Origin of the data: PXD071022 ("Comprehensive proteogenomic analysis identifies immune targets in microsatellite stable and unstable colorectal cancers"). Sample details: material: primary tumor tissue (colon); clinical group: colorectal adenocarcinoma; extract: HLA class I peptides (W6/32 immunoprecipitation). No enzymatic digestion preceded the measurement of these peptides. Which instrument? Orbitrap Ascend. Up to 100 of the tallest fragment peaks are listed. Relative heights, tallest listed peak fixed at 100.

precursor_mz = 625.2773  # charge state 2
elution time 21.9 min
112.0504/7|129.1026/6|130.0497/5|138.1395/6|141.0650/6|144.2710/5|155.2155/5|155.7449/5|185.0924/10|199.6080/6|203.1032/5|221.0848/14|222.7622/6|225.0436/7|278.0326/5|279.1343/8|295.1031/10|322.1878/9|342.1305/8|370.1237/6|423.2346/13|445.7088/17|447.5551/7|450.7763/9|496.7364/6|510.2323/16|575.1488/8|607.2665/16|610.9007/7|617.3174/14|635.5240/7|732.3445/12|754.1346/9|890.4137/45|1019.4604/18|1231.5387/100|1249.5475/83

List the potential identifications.
1. ETEGTDGHTFR, probability 99%

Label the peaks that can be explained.
203.10 a2, 322.19 y2, 342.13 b3-H2O, 423.23 y3, 445.71 y8²⁺, 510.23 y9²⁺, 617.32 y5, 732.34 y6, 890.41 y8, 1019.46 y9, 1249.55 precursor

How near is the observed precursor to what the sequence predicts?
Using the theoretical m/z of 625.2758, one obtains an error of +2.4 ppm.

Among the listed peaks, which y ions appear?
y2, y3, y5, y6, y8 and y9.